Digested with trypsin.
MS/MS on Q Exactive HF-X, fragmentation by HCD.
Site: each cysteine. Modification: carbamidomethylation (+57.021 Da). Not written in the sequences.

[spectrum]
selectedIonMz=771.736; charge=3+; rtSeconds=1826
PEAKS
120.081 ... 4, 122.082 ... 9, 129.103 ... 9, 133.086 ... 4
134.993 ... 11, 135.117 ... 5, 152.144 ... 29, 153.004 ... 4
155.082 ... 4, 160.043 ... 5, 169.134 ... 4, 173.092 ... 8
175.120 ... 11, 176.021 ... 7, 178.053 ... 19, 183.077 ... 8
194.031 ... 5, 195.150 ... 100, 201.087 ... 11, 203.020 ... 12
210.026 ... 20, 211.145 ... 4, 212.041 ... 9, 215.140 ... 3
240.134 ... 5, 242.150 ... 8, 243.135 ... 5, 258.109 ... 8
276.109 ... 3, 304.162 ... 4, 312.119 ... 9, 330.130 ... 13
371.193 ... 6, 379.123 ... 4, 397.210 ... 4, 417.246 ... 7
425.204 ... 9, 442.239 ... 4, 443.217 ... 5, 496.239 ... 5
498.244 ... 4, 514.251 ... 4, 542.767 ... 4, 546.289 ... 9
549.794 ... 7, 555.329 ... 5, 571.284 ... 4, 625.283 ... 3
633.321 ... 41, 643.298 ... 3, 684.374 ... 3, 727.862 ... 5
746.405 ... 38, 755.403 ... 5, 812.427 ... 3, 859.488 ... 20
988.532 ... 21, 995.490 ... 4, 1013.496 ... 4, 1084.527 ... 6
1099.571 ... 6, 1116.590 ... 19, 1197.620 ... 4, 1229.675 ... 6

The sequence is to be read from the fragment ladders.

Neutral precursor mass: 2312.186 Da, from m/z 771.736 at charge 3+.

Beginning at water plus a proton (19.018), read the y ions from the C-terminus:
y1 175.120: +156.102 = R
y2 304.162: +129.042 = E
y3 417.246: +113.084 = L/I
y4 546.289: +129.043 = E
y5 633.321: +87.032 = S
y6 746.405: +113.084 = L/I
y7 859.488: +113.083 = L/I
y8 988.532: +129.044 = E
y9 1116.590: +128.058 = Q
y10 1229.675: +113.085 = L/I
Going from the last y ion to the whole peptide (MH+): 1083.52 = an unassigned stretch

Stepping through the b ions from the N-terminus, beginning from a proton (1.007):
b2 201.087: +200.080 = a gap consistent with A + E
b3 330.130: +129.043 = E
b4 443.217: +113.087 = L/I
b5 514.251: +71.034 = A
b6 643.298: +129.047 = E
b? 1013.496: +370.198 = an unassigned stretch
b? 1084.527: +71.031 = A
b? 1197.620: +113.093 = L/I

Putting the steps together: [200.080 Da]ELAE[370.198 Da]ALQELLSELER. This is not a full sequence. I and L are not distinguished.

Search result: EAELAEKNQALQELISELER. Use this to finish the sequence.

EA weighs 200.080, for the gap of 200.080.
KNQ weighs 370.196, for the gap of 370.198.
Its calculated mass is 2312.186 Da, and the precursor gives 2312.186.

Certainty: firm
Annotated peaks: 173.09 a(2) | 175.12 y(1) | 183.08 b(2)-H2O | 201.09 b(2) | 215.14 internal-EL-CO | 242.15 internal-LQ | 243.14 internal-EL | 258.11 internal-QE | 304.16 y(2) | 312.12 b(3)-H2O | 330.13 b(3) | 371.19 internal-LQE | 417.25 y(3) | 425.20 b(4)-H2O | 442.24 internal-KNQA | 443.22 b(4) | 496.24 b(5)-H2O | 498.24 b(9)-H2O++ | 514.25 b(5) | 542.77 b(10)++ | 546.29 y(4) | 549.79 y(9)-H2O++ | 625.28 b(6)-H2O | 633.32 y(5) | 643.30 b(6) | 727.86 b(13)++ | 746.41 y(6) | 859.49 y(7) | 988.53 y(8) | 1013.50 b(9) | 1084.53 b(10) | 1099.57 y(9)-NH3 | 1116.59 y(9) | 1197.62 b(11) | 1229.68 y(10)